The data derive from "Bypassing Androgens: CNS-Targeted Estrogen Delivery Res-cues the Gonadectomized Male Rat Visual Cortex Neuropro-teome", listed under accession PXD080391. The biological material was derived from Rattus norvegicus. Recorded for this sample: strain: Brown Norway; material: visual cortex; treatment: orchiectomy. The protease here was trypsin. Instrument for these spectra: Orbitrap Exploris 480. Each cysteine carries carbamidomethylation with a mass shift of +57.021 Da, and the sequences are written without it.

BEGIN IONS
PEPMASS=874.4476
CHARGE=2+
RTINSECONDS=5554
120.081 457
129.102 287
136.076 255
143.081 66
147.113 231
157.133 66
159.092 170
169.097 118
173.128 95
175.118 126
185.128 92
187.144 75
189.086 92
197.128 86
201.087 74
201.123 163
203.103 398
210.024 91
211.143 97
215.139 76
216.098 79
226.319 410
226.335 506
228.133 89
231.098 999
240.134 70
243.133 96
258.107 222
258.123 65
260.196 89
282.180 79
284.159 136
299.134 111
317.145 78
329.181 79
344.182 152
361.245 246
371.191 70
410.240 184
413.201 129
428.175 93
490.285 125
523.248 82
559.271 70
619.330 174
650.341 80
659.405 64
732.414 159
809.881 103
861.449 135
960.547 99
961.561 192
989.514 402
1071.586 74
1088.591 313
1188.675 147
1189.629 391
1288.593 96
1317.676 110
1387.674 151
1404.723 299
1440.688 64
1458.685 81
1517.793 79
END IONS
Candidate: TELSQTVQELEETLK
Assignment confidence: 99%
Modified residues: none
Calculated mass: 1746.8887 Da
Error: -4.6 ppm
Matched intensity: 60%
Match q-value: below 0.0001
Protein: Homer protein homolog 1 (Homer1, Q9Z214)
Protein positions: 259-273
Organism: Rattus norvegicus
Order not shown by the fragments: T1-E2
Matched peaks:
ion	m/z
y1	147.113
y2	260.196
y3	361.245
y4	490.285
y5	619.330
y6	732.414
y7	861.449
y8	989.514
y9	1088.591
y10	1189.629
y11	1317.676
y12	1404.723
y13	1517.793
b2	231.098
b3	344.182
b5	559.271
b12	1387.674
y1-18	129.102
y11-18(2+)	650.341
b4-18	413.201
a2	203.103
int. LS-28	173.128
int. TL-28	187.144
int. TL-18	197.128
int. LS	201.123
int. TL	215.139
int. SQ	216.098
int. VQ	228.133
int. EL	243.133
int. QE	258.107
int. SQT-18	299.134
int. SQT	317.145
int. LSQ	329.181
int. QEL	371.191